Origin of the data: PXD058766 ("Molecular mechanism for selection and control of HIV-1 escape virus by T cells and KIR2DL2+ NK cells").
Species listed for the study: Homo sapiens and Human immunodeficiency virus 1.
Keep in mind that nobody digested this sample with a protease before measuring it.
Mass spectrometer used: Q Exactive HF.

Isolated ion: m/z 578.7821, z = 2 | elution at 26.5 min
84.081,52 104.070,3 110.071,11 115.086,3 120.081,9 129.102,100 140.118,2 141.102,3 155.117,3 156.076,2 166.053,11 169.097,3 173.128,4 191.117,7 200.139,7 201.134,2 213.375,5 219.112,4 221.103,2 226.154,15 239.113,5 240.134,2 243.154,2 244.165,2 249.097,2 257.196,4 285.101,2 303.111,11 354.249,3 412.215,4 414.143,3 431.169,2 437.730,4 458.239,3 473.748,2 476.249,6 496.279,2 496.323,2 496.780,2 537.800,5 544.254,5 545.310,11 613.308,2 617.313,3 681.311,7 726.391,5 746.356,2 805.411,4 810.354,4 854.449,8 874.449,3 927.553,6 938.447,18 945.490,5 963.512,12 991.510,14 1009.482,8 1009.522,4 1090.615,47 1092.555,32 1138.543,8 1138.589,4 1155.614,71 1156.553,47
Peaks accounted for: 166.053 = y1 | 303.111 = y2 | 431.169 = y3 | 544.254 = y4 | 681.311 = y5 | 810.354 = y6 | 938.447 = y7 | 1009.482 = y8 | 219.112 = b2 | 476.249 = b4 | 613.308 = b5 | 726.391 = b6 | 854.449 = b7 | 991.510 = b8 | 239.113 = y2-CH4SO | 285.101 = y2-H2O | 414.143 = y3-NH3 | 617.313 = y5-CH4SO | 746.356 = y6-CH4SO | 874.449 = y7-CH4SO | 945.490 = y8-CH4SO | 458.239 = b4-H2O | 191.117 = a2 | 963.512 = a8 | 1156.553 = precursor | 84.081 = imm. K-NH3 | 110.071 = imm. H | 120.081 = imm. F
Candidates, best first:
* FAKEHLQHM[+15.9949] [99%]
Modified residues: oxidation on M9
Formula: C51H77N15O14S
Share of listed intensity explained: 42%
Cleavages seen: 8 of 8
Source protein: Succinate dehydrogenase assembly factor 2, mitochondrial (SDHAF2, Q9NX18)
Organism: Homo sapiens
Measured neutral mass: 1155.550 Da